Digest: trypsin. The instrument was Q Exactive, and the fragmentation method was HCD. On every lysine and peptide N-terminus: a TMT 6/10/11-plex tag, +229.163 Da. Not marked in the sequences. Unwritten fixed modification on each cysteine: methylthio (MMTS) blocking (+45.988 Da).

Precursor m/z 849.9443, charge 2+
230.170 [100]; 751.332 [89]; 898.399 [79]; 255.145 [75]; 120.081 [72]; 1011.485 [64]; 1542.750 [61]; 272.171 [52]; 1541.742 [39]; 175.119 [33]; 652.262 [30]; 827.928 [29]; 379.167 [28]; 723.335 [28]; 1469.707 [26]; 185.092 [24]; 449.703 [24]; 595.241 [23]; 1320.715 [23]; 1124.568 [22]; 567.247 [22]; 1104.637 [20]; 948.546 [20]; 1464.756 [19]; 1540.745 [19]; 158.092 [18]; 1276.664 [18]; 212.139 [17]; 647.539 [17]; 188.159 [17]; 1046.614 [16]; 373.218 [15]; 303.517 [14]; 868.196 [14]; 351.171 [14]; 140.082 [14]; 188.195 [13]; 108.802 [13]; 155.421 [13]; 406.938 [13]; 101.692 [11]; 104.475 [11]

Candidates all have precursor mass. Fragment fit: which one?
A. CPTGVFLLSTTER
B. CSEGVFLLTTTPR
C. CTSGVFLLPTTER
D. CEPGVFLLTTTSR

It is B, CSEGVFLLTTTPR.

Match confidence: confident
Labelled peaks: 175.119 y1, 272.171 y2, 373.218 y3, 948.546 y8, 1104.637 y10, 1320.715 y12, 379.167 b1, 595.241 b3, 652.262 b4, 751.332 b5, 898.399 b6, 1011.485 b7, 1124.568 b8, 158.092 y1-NH3, 255.145 y2-NH3, 351.171 a1, 567.247 a3, 723.335 a5, 120.081 immonium F, 230.170 cleaved tag